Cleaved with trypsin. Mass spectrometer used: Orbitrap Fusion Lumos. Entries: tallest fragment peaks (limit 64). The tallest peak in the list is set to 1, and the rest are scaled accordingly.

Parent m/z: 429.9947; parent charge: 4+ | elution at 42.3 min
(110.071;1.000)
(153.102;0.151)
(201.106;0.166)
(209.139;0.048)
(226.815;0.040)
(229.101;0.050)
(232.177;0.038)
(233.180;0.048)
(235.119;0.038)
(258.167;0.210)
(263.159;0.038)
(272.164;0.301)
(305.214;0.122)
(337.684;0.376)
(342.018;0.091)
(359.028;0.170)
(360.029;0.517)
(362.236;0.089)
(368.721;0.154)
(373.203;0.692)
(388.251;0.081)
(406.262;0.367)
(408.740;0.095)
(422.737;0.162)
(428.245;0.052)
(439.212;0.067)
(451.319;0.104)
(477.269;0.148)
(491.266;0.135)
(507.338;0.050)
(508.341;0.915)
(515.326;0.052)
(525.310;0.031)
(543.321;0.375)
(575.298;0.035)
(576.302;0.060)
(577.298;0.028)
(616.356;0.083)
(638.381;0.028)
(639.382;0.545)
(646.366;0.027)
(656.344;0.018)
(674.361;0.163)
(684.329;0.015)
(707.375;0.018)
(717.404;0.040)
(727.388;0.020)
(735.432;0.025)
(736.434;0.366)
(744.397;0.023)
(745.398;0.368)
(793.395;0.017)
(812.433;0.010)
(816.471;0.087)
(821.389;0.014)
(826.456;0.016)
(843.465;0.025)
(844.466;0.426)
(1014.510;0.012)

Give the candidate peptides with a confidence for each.
(+304.21)-THMAVHPMGK(+304.21) - 99%

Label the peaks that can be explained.
imm(H) (110.071), y2 (508.341), b4^2+ (373.203), y3 (639.382), b5 (844.466), b3^2+ (337.684), b2 (543.321), b4 (745.398), b1 (406.262), y4 (736.434), b2^2+ (272.164), internal-PM-CO (201.106), b3 (674.361), b5^2+ (422.737), y4^2+ (368.721), b6^2+ (491.266), whole tag (305.214), y1 (451.319), a5 (816.471), internal-HMAV (439.212), a2 (515.326), internal-PM (229.101), a4 (717.404), b2-H2O^2+ (263.159), internal-HP (235.119), b2-H2O (525.310), a3 (646.366), b4-H2O (727.388), b5-H2O (826.456)

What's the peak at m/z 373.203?
The peak at m/z 373.203 belongs to b4^2+, i.e. the first 4 residues (THMA), charge 2+.

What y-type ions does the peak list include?
y1, y2, y3 and y4.

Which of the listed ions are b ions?
b1, b2, b3, b4, b5 and b6.